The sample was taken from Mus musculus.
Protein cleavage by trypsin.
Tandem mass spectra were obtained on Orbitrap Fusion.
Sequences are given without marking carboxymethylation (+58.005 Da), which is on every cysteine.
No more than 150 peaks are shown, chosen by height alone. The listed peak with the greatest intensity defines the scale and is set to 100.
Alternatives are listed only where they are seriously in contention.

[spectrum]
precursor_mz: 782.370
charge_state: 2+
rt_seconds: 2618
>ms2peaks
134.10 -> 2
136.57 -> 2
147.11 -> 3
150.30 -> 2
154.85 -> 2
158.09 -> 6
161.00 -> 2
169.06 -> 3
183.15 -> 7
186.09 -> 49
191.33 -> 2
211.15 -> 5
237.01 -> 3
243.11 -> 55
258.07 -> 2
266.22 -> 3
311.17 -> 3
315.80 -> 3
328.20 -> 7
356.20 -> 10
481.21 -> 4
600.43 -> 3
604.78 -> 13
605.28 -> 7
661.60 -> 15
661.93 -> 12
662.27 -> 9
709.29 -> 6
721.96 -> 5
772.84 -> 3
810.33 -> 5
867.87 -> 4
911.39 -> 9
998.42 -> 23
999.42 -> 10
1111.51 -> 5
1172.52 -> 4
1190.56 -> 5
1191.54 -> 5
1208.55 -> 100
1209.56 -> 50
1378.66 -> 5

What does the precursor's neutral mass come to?
Result 1562.725 Da; calc: (m/z − 1.00728) × 2.

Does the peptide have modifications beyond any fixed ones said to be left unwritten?
No, none to report.

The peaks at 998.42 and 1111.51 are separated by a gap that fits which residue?
Measured gap 113.09 versus residue mass 113.08: a match to leucine or isoleucine (L/I).

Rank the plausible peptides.
NAGLPLSTTSNEACK (prob. 0.99)

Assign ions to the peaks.
y1: 147.11
y6: 709.29
y7: 810.33
y8: 911.39
y9: 998.42
y10: 1111.51
y11: 1208.55
y11(2+): 604.78
y13: 1378.66
b2: 186.09
b3: 243.11
b4: 356.20
y11-17: 1191.54
b2-17: 169.06
a2: 158.09
a4: 328.20
internal LP-28: 183.15
internal LP: 211.15
y11(2+)+i: 605.28
y9+i: 999.42
y11+i: 1209.56

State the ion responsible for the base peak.
It is y11 at m/z 1208.55: the last 11 residues (PLSTTSNEACK), charge 1+.

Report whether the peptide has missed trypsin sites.
Zero missed sites.